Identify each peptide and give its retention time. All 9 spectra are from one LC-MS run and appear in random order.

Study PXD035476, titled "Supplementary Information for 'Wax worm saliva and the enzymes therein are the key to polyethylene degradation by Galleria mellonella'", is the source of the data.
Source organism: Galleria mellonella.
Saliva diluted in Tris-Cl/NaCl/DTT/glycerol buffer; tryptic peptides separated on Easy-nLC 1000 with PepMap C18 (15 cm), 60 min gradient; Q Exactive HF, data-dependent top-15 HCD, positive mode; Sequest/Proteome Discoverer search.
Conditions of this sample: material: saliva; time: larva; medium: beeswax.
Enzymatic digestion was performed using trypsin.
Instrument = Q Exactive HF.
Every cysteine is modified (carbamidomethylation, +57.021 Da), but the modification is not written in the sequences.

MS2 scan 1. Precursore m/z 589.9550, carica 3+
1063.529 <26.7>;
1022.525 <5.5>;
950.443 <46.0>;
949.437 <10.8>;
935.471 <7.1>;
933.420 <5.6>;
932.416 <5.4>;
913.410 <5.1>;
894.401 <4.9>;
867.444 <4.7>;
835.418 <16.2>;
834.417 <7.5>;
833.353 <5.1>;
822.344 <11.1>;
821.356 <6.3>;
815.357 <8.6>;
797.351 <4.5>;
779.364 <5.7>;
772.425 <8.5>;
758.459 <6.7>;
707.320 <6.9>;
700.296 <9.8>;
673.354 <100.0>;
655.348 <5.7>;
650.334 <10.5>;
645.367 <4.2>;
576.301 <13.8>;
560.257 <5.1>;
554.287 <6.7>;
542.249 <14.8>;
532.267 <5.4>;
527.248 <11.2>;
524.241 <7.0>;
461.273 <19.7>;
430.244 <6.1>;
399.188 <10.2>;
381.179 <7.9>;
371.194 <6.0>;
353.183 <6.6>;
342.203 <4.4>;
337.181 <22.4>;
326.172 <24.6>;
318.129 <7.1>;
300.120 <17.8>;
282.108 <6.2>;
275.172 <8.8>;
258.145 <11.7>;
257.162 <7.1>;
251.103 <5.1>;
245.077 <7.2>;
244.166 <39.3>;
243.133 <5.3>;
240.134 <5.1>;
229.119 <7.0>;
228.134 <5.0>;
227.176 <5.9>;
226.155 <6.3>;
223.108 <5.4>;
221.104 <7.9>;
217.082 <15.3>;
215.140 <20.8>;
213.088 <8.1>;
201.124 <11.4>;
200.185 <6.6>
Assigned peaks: {"y2": 275.172, "y4": 461.273, "y5": 576.301, "y6": 673.354, "y6^2+": 337.181, "y7": 772.425, "y9": 1022.525, "b2": 243.133, "b5": 560.257, "y2-H2O": 257.162, "y2-NH3": 258.145, "y6-H2O": 655.348, "b3-H2O": 326.172, "b5-H2O": 542.249, "b7-H2O": 815.357, "a2": 215.140, "a5": 532.267, "int. PDS-H2O": 282.108, "int. PDS": 300.120, "int. TDT": 318.129, "int. VPDS": 399.188, "int. PDSVQ": 527.248}
Assignment: EITDTWSYVPDSVQK (prob. 99%)
Eluted at 44.6 min

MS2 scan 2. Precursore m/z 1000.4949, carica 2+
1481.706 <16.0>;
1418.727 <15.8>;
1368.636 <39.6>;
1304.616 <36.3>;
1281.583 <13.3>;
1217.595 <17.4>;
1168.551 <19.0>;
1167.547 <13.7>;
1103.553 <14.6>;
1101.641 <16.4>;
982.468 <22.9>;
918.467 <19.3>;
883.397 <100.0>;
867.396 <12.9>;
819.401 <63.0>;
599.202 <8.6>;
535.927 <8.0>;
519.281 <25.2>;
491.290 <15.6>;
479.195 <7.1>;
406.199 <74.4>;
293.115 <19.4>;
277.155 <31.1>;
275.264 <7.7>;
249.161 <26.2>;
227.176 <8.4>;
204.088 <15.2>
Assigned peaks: {"y7": 883.397, "y8": 982.468, "y10": 1167.547, "y11": 1281.583, "y13": 1481.706, "b2": 277.155, "b3": 406.199, "b4": 519.281, "y7-CH4SO": 819.401, "y8-CH4SO": 918.467, "y10-CH4SO": 1103.553, "y11-CH4SO": 1217.595, "y12-CH4SO": 1304.616, "a2": 249.161, "a4": 491.290, "int. LL": 227.176, "int. YE": 293.115, "y10 isotope": 1168.551}
Assignment: IYELLSNGQVPSYM[+15.9949]VDR (prob. 99%)
Eluted at 48.7 min

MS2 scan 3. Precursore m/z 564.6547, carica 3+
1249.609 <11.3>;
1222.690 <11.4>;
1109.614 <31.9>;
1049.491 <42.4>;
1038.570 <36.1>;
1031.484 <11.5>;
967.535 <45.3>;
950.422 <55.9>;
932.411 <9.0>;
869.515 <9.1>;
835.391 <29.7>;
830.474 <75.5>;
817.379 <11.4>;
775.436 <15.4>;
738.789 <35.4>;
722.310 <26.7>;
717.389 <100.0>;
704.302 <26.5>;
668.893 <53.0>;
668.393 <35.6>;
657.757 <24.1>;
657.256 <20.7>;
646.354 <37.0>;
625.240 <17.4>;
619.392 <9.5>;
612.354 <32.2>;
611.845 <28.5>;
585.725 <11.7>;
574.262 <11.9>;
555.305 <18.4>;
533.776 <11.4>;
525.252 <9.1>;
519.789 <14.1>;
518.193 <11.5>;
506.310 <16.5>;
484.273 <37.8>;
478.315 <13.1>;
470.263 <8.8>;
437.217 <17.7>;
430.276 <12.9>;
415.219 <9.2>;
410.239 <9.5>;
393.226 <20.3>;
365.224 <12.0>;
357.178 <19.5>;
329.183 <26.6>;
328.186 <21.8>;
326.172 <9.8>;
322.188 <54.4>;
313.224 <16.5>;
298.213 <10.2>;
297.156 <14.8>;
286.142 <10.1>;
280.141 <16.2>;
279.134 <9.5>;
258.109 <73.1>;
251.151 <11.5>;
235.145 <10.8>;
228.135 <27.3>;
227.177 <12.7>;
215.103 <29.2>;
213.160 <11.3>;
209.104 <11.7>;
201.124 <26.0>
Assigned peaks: {"y4": 430.276, "y6": 646.354, "y7": 717.389, "y8": 830.474, "y9": 967.535, "y9^2+": 484.273, "y10": 1038.570, "y10^2+": 519.789, "y11": 1109.614, "y11^2+": 555.305, "y12": 1222.690, "y12^2+": 611.845, "y13^2+": 668.393, "y15^2+": 775.436, "b3": 258.109, "b4": 357.178, "b5": 470.263, "a4": 329.183, "int. AAH": 280.141, "int. ADV": 286.142, "int. LLA": 298.213, "int. AHL": 322.188, "int. DVL": 328.186, "int. LAAH": 393.226, "y13^2+ isotope": 668.893}
Assignment: AADVLLAAHLASEAALR (prob. 99%)
Eluted at 50.5 min

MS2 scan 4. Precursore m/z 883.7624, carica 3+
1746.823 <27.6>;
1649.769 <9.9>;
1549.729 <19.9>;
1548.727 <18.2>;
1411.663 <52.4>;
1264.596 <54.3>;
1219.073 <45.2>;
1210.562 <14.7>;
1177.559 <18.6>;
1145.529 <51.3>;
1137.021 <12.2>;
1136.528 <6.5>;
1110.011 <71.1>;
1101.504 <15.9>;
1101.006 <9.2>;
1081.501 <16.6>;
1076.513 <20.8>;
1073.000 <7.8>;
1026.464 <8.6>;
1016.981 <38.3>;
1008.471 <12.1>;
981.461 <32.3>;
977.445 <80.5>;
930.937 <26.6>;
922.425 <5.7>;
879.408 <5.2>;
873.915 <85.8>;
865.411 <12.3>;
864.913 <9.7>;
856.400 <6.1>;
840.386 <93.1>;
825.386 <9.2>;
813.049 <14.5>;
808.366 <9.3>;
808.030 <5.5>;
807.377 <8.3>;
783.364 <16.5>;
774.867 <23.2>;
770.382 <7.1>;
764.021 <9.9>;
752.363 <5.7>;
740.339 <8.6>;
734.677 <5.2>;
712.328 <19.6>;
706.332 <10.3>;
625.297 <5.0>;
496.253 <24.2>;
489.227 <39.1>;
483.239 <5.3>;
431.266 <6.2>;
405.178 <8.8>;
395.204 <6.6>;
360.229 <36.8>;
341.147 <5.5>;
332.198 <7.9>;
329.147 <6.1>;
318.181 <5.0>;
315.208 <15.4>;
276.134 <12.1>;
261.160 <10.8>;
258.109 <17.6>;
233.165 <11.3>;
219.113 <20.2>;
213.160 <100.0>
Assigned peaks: {"y3": 395.204, "y4": 496.253, "y5": 625.297, "y6": 712.328, "y7": 783.364, "y8": 840.386, "y9": 977.445, "y9^2+": 489.227, "y10": 1076.513, "y11": 1177.559, "y12": 1264.596, "y13": 1411.663, "y13^2+": 706.332, "y14": 1548.727, "y14^2+": 774.867, "y15": 1649.769, "y15^2+": 825.386, "y16": 1746.823, "y16^2+": 873.915, "y17^2+": 930.937, "y18^2+": 981.461, "y19^2+": 1016.981, "y20^2+": 1081.501, "y21^2+": 1110.011, "y22^2+": 1145.529, "y22^3+": 764.021, "y23^2+": 1219.073, "y23^3+": 813.049, "b2": 213.160, "b3": 360.229, "b4": 431.266, "y16-H2O^2+": 864.913, "y17-NH3^2+": 922.425, "y19-NH3^2+": 1008.471, "y21-H2O^2+": 1101.006, "y21-NH3^2+": 1101.504, "y22-H2O^2+": 1136.528, "y22-NH3^2+": 1137.021, "y23-NH3^2+": 1210.562, "int. FA": 219.113, "int. LF-CO": 233.165, "int. AGE": 258.109, "int. LF": 261.160, "int. FAG": 276.134, "int. AGEA": 329.147, "int. LFA": 332.198, "int. FAGE": 405.178, "int. PTHF": 483.239, "y16-H2O^2+ isotope": 865.411, "y14 isotope": 1549.729}
Assignment: VLFAGEATNPTHFSTVHGASETGYR (prob. 99%)
Eluted at 33.8 min

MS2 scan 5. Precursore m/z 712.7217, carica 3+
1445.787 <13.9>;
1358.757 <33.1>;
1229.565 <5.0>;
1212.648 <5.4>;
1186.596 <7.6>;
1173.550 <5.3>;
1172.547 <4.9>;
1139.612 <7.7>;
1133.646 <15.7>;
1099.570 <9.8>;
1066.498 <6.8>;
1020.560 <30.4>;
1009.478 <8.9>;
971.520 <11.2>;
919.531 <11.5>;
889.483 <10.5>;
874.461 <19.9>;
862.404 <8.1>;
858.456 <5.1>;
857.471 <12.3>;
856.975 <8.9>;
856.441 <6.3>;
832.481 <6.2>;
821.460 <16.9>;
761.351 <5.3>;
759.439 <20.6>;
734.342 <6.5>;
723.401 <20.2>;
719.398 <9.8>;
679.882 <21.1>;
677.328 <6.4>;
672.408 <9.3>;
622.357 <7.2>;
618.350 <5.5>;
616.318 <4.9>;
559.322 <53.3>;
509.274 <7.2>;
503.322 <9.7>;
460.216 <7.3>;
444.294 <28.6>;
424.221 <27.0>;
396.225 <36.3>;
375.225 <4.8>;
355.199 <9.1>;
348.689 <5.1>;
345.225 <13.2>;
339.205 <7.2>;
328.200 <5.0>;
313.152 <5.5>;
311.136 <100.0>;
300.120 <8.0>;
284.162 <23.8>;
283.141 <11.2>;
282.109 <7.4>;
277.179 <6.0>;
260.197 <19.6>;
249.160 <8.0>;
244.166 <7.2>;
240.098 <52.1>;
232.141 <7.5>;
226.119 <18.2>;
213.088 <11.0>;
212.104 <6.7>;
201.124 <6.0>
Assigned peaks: {"y2": 260.197, "y3": 375.225, "y4": 503.322, "y5": 618.350, "y6": 719.398, "y7": 832.481, "y9": 1020.560, "y10": 1133.646, "y12": 1358.757, "y12^2+": 679.882, "y13": 1445.787, "y13^2+": 723.401, "y15^2+": 821.460, "y16^2+": 856.975, "b2": 240.098, "b3": 311.136, "b4": 424.221, "a2": 212.104, "a3": 283.141, "a4": 396.225, "int. SL": 201.124, "int. PQ": 226.119, "int. PVS": 284.162, "int. SPQ": 313.152, "int. PQI": 339.205, "int. APVS": 355.199, "int. PVSPQ": 509.274, "int. PVSPQI": 622.357, "y16^2+ isotope": 857.471}
Assignment: [-17.0265]-QQAIAPVSPQITSLTDKDIK (prob. 90%)
Eluted at 48.4 min

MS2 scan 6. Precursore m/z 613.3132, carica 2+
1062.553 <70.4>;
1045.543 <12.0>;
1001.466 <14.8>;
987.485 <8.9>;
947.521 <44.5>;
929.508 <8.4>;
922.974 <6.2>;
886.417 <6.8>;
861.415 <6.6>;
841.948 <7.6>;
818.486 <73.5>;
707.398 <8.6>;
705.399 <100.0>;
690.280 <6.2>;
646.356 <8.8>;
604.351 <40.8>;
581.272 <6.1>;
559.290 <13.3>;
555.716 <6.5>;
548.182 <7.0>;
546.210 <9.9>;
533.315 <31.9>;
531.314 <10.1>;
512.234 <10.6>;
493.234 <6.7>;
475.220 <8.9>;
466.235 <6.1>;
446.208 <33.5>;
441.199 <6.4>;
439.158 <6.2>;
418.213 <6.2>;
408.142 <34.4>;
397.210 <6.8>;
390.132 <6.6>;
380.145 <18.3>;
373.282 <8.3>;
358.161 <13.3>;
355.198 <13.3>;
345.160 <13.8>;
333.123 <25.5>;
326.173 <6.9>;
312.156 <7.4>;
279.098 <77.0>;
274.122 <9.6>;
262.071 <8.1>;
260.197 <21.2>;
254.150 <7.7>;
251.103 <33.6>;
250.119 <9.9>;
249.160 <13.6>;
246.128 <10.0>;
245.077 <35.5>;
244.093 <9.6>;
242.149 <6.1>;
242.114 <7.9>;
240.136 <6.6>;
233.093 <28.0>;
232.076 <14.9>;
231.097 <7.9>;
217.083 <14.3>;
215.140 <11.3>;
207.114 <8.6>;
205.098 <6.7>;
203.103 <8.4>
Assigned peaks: {"y2": 260.197, "y3": 373.282, "y4": 533.315, "y5": 604.351, "y6": 705.399, "y7": 818.486, "y8": 947.521, "y9": 1062.553, "b2": 279.098, "b3": 408.142, "y8-H2O": 929.508, "b3-H2O": 390.132, "a2": 251.103, "a3": 380.145, "int. LT": 215.140, "int. DE-CO": 217.083, "int. AC": 232.076, "int. DE": 245.077, "int. CI-CO": 246.128, "int. CI": 274.122, "int. TAC": 333.123, "int. ACI": 345.160, "int. DEL": 358.161, "int. LTAC": 446.208}
Assignment: YDELTACIIK (prob. 99%)
Eluted at 36.5 min

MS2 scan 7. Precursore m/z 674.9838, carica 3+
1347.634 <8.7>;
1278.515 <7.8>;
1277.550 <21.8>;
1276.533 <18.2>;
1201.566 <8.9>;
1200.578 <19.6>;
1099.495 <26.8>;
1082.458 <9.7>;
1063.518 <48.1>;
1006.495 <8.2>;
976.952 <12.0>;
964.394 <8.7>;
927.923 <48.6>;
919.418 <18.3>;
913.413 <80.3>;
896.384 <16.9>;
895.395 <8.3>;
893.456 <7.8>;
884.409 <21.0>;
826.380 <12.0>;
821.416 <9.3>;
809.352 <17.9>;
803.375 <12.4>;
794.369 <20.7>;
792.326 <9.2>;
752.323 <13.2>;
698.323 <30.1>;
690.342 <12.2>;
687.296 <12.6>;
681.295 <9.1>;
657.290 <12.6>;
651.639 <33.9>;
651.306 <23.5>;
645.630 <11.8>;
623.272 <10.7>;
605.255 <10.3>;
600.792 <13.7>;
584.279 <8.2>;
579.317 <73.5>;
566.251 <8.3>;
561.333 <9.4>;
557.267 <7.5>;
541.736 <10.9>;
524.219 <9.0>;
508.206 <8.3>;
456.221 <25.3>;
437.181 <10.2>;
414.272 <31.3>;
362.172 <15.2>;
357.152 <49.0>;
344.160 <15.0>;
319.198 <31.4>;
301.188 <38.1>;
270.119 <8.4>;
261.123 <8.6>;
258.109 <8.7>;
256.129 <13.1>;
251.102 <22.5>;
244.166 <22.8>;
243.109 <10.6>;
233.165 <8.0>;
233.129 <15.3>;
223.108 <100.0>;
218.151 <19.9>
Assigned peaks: {"y2": 218.151, "y3": 319.198, "y5": 579.317, "y7": 821.416, "y9": 1006.495, "y10": 1063.518, "y11": 1200.578, "y11^2+": 600.792, "y12": 1347.634, "y15^2+": 884.409, "y16^2+": 927.923, "y17^3+": 651.306, "b3": 256.129, "b10^2+": 566.251, "y3-H2O": 301.188, "y6-NH3": 690.342, "y14-NH3^2+": 794.369, "y16-NH3^2+": 919.418, "int. GNA": 243.109, "int. PYT-H2O": 344.160, "int. GNAN": 357.152, "int. PYT": 362.172, "int. SYQE": 508.206, "int. PSYQE": 605.255, "int. PSYQEF": 752.323, "y17^3+ isotope": 651.639}
Assignment: APSYQEFHGNANQPYTAK (prob. 99%)
Eluted at 19.6 min

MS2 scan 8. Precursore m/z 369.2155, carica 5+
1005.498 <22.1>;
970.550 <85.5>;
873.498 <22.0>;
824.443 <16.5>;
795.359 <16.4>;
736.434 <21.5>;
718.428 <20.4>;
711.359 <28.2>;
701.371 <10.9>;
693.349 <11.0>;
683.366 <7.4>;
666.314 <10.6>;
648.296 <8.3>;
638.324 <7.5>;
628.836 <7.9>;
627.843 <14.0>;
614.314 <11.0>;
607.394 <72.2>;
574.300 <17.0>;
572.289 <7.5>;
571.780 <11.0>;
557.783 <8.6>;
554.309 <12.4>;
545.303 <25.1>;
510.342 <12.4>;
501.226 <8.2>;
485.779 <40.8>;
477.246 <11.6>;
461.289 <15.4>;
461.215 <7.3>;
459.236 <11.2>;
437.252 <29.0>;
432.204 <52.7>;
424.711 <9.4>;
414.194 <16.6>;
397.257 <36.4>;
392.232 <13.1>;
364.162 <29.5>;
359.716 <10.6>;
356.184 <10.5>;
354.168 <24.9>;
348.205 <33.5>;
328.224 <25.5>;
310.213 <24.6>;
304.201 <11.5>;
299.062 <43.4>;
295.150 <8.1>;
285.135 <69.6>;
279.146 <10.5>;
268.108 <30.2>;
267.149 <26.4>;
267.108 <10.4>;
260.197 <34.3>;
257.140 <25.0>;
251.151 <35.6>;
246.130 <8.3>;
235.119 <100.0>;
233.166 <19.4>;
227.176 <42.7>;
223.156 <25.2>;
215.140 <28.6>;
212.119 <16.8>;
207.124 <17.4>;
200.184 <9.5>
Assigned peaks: {"y2": 260.197, "y3": 397.257, "y4": 510.342, "y5": 607.394, "y5^2+": 304.201, "y6": 736.434, "y7": 873.498, "y7^2+": 437.252, "y8": 970.550, "y8^2+": 485.779, "y9^2+": 554.309, "y10^2+": 627.843, "y11^2+": 701.371, "b2": 227.176, "b3": 328.224, "y6-H2O": 718.428, "y6-H2O^2+": 359.716, "y9-H2O^2+": 545.303, "b3-H2O": 310.213, "int. PIH": 348.205, "int. PHE": 364.162, "int. FFH": 432.204, "int. PHEP": 461.215, "int. PIHI": 461.289, "int. HEPI": 477.246, "int. HPHE": 501.226, "int. PHEPI": 574.300, "int. PHEPIH": 711.359}
Assignment: LLTLFFHPHEPIHIK (prob. 99%)
Eluted at 45.3 min

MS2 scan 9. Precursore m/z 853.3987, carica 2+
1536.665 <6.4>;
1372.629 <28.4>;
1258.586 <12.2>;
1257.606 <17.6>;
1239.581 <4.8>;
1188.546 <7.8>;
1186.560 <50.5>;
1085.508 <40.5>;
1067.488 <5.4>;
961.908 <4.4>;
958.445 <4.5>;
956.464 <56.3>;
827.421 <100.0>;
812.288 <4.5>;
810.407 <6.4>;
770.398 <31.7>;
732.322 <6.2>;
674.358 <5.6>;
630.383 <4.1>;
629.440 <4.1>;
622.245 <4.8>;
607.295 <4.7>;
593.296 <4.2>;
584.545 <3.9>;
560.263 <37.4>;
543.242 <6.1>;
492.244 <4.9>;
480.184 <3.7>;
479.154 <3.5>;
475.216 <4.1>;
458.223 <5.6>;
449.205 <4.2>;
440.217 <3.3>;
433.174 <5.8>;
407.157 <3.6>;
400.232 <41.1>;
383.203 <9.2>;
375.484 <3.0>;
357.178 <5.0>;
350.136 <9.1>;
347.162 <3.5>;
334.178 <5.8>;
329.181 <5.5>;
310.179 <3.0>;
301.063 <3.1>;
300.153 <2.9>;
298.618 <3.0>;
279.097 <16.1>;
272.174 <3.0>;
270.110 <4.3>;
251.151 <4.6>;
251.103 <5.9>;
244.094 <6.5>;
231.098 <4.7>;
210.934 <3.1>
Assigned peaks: {"y3": 400.232, "y4": 560.263, "y6": 770.398, "y7": 827.421, "y8": 956.464, "y9": 1085.508, "y10": 1186.560, "y11": 1257.606, "y12": 1372.629, "b3": 334.178, "b4": 449.205, "y3-NH3": 383.203, "y4-NH3": 543.242, "y7-NH3": 810.407, "y9-H2O": 1067.488, "y11-H2O": 1239.581, "b7-H2O": 732.322, "int. TE": 231.098, "int. YD-CO": 251.103, "int. YD": 279.097, "int. YDA": 350.136}
Assignment: GLYDATEEGPICPQR (prob. 99%)
Eluted at 32.6 min